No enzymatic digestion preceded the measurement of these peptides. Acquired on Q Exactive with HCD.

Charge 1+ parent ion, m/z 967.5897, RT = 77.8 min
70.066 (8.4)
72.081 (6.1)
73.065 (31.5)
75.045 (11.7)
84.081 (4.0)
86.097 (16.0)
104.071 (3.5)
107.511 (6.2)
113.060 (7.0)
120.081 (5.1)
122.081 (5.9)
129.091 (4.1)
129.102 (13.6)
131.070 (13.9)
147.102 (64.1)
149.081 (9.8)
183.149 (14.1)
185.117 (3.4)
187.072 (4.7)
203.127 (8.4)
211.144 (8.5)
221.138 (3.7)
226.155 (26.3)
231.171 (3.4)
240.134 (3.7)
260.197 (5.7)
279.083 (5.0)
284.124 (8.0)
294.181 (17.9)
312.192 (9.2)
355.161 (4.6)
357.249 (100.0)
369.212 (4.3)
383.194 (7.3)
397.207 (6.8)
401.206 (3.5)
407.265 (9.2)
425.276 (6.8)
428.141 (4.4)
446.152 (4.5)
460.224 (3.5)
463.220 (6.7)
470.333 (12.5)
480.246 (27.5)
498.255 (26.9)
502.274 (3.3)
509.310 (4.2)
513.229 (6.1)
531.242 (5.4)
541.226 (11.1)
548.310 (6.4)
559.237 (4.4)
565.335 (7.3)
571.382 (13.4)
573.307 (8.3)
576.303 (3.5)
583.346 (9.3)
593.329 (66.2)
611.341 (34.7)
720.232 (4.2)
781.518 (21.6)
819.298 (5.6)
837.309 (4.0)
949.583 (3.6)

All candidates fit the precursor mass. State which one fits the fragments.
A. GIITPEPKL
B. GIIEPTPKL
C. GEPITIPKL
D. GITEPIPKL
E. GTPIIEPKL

C. Matched b and y ions per candidate: 4 for A, 3 for B, 10 for C, 6 for D and 4 for E.

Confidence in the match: 0.90
Fragment assignments: 70.066 P immonium | 84.081 K-NH3 immonium | 86.097 L/I immonium | 183.149 internal PI-CO | 187.072 b2+ | 211.144 internal PI | 226.155 internal PK | 260.197 y2+ | 284.124 b3+ | 294.181 internal PIT-H2O | 312.192 internal PIT | 357.249 y3+ | 369.212 a4+ | 397.207 b4+ | 425.276 internal PITI | 470.333 y4+ | 480.246 b5-H2O+ | 498.255 b5+ | 571.382 y5+ | 583.346 a6+ | 593.329 b6-H2O+ | 611.341 b6+ | 781.518 y7+